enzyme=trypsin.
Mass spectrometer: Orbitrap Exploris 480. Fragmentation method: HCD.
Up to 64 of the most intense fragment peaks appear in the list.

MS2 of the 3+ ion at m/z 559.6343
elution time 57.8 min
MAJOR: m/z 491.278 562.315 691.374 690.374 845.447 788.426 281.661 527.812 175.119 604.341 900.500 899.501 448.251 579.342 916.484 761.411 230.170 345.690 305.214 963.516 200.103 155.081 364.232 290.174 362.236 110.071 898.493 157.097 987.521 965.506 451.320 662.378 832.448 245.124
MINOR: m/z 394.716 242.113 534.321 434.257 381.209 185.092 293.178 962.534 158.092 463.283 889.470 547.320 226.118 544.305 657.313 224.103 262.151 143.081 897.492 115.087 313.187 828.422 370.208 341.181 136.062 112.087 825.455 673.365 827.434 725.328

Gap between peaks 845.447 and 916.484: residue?
Subtraction gives 71.037, which matches the residue mass of alanine (A) (71.037).

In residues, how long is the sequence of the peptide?
The peptide has 15 residues.

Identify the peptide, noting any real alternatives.
[+304.2071]-GEAQAAGPSGVSVSR [0.99]

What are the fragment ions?
immonium R-NH3 112.087
int AA-CO 115.087
int AA 143.081
int GP 155.081
int GV 157.097
y1-NH3 158.092
y1 175.119
int PS 185.092
int AQ 200.103
int GPS-H2O 224.103
int AGP 226.118
int GPS 242.113
y2-NH3 245.124
y2 262.151
whole tag 305.214
int PSGV 341.181
b1 362.236
y8^2 394.716
y4 448.251
a2 463.283
b2 491.278
a3 534.321
b3-H2O 544.305
y5 547.320
b3 562.315
y6 604.341
a4 662.378
y7-H2O 673.365
b4 690.374
y7 691.374
b5 761.411
y8 788.426
y9-H2O 827.434
y9-NH3 828.422
b6 832.448
y9 845.447
b7 889.470
y10 916.484
y11 987.521

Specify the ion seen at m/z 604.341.
It is y6 at m/z 604.341: the last 6 residues (GVSVSR), charge 1+.

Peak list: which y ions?
y1, y2, y4, y5, y6, y7, y8, y9, y10 and y11.

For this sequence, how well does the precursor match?
The theoretical m/z is 559.6344, which gives an error of -0.2 ppm.